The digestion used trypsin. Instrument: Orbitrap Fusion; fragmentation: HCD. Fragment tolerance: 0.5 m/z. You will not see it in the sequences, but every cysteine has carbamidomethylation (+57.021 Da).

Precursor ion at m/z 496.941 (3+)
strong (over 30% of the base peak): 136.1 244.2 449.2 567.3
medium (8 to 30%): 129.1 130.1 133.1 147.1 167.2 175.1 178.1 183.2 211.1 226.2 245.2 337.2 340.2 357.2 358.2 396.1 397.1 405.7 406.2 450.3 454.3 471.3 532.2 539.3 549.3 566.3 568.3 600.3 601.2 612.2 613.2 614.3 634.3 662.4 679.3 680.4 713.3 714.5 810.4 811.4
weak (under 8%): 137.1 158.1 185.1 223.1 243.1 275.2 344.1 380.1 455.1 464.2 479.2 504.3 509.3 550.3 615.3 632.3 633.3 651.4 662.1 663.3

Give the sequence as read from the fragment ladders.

At charge 3+, a precursor m/z of 496.941 gives a neutral mass of 1487.801 Da.

In the y series, reading runs from the C-terminus and begins at water plus a proton (19.018):
y1 147.1: +128.1 = K/Q
y2 244.2: +97.1 = P
y3 357.2: +113.0 = L/I
y4 471.3: +114.1 = N
y5 600.3: +129.0 = E
y6 713.3: +113.0 = L/I
y7 810.4: +97.1 = P
Subtract the last y ion from the whole peptide (MH+): 678.4 = residues left unassigned

b series | from N-terminus | start H+ (1.007):
b ion 396.1: +395.1 = residues left unassigned
b ion 509.3: +113.2 = L/I
b ion 566.3: +57.0 = G
b ion 679.3: +113.0 = L/I

That gives [395.1]LGLPLENLP(K/Q); these steps do not settle the rest. Mass does not tell L from I, so L stands for either.

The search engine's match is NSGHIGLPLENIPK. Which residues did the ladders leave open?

NSGH accounts for the 395.1 gap (calc. 395.155).
The peptide's calculated mass is 1487.810 Da.

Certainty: 99%
Peak assignments: y1-H2O = 129.1; y1 = 147.1; b2-NH3 = 185.1; y2-H2O = 226.2; y2 = 244.2; b7^2 or y3-NH3 = 340.2; y3 = 357.2; b4 = 396.1; y7^2 = 406.2; y4-NH3 = 454.3; y4-NH3 13C = 455.1; y4 = 471.3; b5 = 509.3; b6-NH3 = 549.3; b6-NH3 13C = 550.3; b6 = 566.3; b11^2 = 567.3; y5 = 600.3; y5 13C = 601.2; b7 = 679.3; y6 = 713.3; y7 = 810.4